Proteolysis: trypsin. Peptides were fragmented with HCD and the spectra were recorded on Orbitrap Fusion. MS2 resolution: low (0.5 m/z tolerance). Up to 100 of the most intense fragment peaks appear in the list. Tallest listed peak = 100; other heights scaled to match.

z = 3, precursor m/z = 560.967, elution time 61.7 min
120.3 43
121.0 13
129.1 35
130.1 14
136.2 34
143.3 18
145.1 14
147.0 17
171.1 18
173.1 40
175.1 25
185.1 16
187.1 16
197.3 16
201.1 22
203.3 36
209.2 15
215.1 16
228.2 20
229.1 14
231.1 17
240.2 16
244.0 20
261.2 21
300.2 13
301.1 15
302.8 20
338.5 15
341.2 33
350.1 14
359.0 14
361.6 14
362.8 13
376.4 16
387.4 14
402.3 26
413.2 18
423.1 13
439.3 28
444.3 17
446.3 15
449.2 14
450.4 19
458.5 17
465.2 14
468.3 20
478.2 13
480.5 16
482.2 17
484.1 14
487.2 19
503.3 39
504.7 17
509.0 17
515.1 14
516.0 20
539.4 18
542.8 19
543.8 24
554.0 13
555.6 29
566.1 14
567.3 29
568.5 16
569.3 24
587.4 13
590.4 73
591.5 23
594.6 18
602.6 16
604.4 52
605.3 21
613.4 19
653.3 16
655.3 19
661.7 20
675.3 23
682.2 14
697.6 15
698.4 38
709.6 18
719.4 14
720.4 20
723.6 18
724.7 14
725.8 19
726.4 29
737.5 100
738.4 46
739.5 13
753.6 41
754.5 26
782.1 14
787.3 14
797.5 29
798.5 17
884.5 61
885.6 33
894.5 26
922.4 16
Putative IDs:
* MVKPGGQVFFSTINR - 99%
Modified residues: none; Monoisotopic mass: 1679.8817 Da; Neutral mass: 1679.879 Da; Order taken from the database: M1-V2, K3-P4, G5-Q7, I13-N14
Peak identities:
- 737.5: y6
- 590.4: y5
- 884.5: y7
- 738.4: y6 isotope
- 120.3: immonium F
- 503.3: y4
- 698.4: b7
- 203.3: a2
- 885.6: y7 isotope
- 797.5: b8
- 439.3: b4-NH3
- 402.3: y3
- 175.1: y1
- 591.5: y5 isotope
- 720.4: y6-NH3
- 613.4: y11²⁺
- 798.5: b8 isotope
- 231.1: b2
- 719.4: y6-H2O